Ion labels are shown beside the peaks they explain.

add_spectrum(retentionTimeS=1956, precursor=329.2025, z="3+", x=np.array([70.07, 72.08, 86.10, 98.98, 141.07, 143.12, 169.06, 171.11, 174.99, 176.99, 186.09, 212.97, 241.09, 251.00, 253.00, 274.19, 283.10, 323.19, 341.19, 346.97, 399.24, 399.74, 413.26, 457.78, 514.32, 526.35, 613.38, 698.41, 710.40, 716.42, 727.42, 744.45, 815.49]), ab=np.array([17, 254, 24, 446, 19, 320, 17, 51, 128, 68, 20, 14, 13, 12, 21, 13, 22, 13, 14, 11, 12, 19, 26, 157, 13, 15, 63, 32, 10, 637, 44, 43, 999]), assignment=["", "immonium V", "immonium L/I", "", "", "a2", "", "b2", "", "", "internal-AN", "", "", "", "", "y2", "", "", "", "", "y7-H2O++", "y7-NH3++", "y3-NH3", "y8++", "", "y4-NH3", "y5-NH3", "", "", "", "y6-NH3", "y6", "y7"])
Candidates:
1. AVANSIRRV, 99%
Formula: C41H76N16O12 | Calculated monoisotopic mass: 984.5829 Da | Explained intensity: 58% | Bond coverage: 4 of 8 | Protein match: DNA-directed RNA polymerase II subunit RPB3 (POLR2C, P19387) | Residues: 29-37 | Protein's organism: Homo sapiens | Measured neutral mass: 984.586 Da

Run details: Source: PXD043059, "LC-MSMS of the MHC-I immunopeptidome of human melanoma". The origin of the sample is Homo sapiens. The sample: extract: MHC class I immunoprecipitated peptides. Undigested sample; no protease applied. Instrument for these spectra: orbitrap.